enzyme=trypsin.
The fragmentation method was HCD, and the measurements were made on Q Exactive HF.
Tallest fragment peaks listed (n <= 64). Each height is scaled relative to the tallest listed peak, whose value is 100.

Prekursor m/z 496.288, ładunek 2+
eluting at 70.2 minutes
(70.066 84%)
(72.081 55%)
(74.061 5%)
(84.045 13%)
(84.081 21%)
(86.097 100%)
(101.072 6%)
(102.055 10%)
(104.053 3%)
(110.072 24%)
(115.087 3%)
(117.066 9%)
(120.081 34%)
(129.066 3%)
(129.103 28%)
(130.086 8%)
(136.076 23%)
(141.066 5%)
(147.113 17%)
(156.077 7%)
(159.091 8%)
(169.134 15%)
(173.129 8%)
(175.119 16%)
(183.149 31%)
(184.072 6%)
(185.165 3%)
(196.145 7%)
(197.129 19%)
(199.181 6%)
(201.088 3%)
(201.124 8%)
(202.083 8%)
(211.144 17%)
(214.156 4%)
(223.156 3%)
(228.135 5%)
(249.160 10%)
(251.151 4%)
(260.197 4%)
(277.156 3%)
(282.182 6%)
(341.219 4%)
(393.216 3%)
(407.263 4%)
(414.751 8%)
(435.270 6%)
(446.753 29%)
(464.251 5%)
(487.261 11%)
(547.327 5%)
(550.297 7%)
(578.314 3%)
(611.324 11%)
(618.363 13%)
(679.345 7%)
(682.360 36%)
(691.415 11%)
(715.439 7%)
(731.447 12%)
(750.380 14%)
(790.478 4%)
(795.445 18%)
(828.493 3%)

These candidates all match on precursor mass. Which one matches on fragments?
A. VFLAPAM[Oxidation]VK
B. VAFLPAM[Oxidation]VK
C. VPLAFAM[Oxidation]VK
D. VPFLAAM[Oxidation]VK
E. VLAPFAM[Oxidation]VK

(C)
b and y ions matched to peaks: 4 for A, 4 for B, 8 for C, 6 for D and 5 for E.

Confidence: very high, 99%
Assignments: 147.113 y1 | 393.216 y3 | 464.251 y4 | 611.324 y5 | 682.360 y6 | 795.445 y7 | 446.753 y8^2 | 197.129 b2 | 129.103 y1-18 | 130.086 y1-17 | 547.327 y5-64 | 618.363 y6-64 | 731.447 y7-64 | 828.493 y8-64 | 414.751 y8-64^2 | 169.134 a2 | 183.149 PL-28 internal | 211.144 PL internal | 282.182 PLA internal | 70.066 Imm-P | 72.081 Imm-V | 84.081 Imm-K-17 | 86.097 Imm-L/I | 104.053 Imm-M | 120.081 Imm-F